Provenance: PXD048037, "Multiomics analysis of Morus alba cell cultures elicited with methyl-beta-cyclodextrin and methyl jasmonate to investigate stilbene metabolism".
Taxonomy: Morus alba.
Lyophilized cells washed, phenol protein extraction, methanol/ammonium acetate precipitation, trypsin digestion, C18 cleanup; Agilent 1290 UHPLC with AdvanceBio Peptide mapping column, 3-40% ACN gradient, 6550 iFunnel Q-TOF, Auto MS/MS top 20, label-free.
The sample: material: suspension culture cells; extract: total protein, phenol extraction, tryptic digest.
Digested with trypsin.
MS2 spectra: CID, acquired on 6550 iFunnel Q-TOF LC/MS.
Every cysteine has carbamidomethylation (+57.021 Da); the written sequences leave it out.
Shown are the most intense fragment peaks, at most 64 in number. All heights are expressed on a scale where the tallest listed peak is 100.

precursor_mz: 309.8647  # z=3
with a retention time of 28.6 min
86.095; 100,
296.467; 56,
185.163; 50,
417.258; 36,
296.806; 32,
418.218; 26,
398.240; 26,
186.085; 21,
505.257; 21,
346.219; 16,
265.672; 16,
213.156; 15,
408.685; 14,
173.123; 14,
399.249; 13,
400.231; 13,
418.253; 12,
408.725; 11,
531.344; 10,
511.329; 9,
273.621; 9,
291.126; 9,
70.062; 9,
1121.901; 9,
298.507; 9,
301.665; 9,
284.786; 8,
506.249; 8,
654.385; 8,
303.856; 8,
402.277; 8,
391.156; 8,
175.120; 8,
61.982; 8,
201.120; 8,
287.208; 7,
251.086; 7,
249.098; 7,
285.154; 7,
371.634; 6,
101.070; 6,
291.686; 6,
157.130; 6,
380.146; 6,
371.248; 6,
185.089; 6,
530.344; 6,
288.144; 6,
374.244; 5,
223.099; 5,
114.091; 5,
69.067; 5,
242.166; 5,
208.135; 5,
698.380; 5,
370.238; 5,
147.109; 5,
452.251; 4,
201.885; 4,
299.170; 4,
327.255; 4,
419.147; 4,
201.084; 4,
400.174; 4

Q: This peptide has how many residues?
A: Number of residues: 8.

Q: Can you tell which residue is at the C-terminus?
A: Arginine, symbol R.

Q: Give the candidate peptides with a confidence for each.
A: LVGQIAK[Carbamyl]R 0.90

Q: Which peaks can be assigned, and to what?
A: immonium L/I = 86.095, immonium Q = 101.070, y1 = 175.120, a2 = 185.163, b2 = 213.156, y4^2 = 265.672, int(VGQ) = 285.154, int(GQI) = 299.170, prec-18^3 = 303.856, y2 = 346.219, b4 = 398.240, y3-18 = 399.249, y3-17 = 400.231, y3 = 417.258, b5 = 511.329, y4 = 530.344